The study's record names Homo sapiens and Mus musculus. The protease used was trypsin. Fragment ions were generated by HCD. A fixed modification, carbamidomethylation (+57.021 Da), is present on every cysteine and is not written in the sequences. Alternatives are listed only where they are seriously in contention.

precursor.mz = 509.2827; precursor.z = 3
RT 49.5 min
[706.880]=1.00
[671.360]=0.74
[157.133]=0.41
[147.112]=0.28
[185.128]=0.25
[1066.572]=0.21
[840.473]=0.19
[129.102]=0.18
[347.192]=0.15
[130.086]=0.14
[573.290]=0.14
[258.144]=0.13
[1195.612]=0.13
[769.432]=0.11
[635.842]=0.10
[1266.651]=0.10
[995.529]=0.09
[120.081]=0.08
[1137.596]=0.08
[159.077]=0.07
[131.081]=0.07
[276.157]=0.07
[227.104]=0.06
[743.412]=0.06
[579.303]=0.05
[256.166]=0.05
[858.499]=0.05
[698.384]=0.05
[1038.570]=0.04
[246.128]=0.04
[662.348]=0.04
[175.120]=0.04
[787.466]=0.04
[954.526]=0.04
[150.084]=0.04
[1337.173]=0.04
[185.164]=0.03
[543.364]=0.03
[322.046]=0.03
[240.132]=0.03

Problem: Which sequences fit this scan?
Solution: IAALWRELPEAEK (near certain)

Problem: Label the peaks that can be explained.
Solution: 129.10 y1-18, 130.09 y1-17, 147.11 y1, 157.13 a2, 185.13 b2, 227.10 int. PE, 256.17 b3, 258.14 y2-18, 276.16 y2, 347.19 y3, 573.29 y5, 579.30 y9^2, 635.84 y10^2, 671.36 y11^2, 706.88 y12^2, 840.47 b7

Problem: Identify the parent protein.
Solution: Transcription factor A, mitochondrial (Tfam, P40630, Mus musculus), residues 83 to 95.